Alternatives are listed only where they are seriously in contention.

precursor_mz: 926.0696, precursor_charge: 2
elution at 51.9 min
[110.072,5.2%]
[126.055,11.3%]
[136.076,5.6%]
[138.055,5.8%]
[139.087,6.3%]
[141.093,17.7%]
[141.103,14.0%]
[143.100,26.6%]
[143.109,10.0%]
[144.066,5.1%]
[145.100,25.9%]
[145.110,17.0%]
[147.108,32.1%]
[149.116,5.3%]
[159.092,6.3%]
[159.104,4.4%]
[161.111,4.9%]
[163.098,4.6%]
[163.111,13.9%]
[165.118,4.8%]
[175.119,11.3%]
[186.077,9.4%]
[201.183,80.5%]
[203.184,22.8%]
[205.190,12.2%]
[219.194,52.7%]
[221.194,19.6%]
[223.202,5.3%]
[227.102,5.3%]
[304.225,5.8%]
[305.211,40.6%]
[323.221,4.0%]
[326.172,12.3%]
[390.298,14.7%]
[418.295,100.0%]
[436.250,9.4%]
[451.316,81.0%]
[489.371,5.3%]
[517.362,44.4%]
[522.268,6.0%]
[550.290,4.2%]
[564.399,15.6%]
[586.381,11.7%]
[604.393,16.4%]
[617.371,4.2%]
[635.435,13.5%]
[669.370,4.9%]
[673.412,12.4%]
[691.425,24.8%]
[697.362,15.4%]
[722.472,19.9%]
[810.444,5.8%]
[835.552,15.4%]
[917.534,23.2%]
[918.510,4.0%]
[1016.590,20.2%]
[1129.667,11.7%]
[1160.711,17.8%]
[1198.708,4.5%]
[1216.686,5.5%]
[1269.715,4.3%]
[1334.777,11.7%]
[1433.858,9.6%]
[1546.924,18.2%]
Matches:
  [iTRAQ8plex]-LVSSPEVLSAIK[iTRAQ8plex], 99%
Modified residues: an iTRAQ 8-plex tag on the N-terminus and an iTRAQ 8-plex tag on K12
Molecular formula: C70[13C]14H147N19[15N]2O24
Calculated monoisotopic mass: 1850.1338 Da
Error: -5.0 ppm
Matched intensity: 48%
Precursor neutral mass: 1850.125 Da
Peak annotations: 451.316: y_1+ +K[iTRAQ8plex] | 564.399: y_2+ +I | 635.435: y_3+ +A | 722.472: y_4+ +S | 835.552: y_5+ +L | 1160.711: y_8+ +PEV | 1334.777: y_10+ +SS | 1433.858: y_11+ +V | 418.295: b_1+ +[iTRAQ8plex]-L | 517.362: b_2+ +V | 604.393: b_3+ +S | 691.425: b_4+ +S | 1016.590: b_7+ +PEV | 1129.667: b_8+ +L | 586.381: b_3-H2O+ | 673.412: b_4-H2O+ | 1269.715: b_10-H2O+ | 390.298: a_1+ | 489.371: a_2+ | 227.102: int(PE) | 326.172: int(PEV) | 305.211: intact tag

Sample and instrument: Sample: Prorocentrum donghaiense. Conditions of this sample: material: cells; medium: K medium in filtered seawater (30 psu); itraq mix: 19, 22, 25 and 28 °C, two biological replicates each. Protease used: trypsin. Tandem mass spectra were obtained on Q Exactive by means of HCD fragmentation.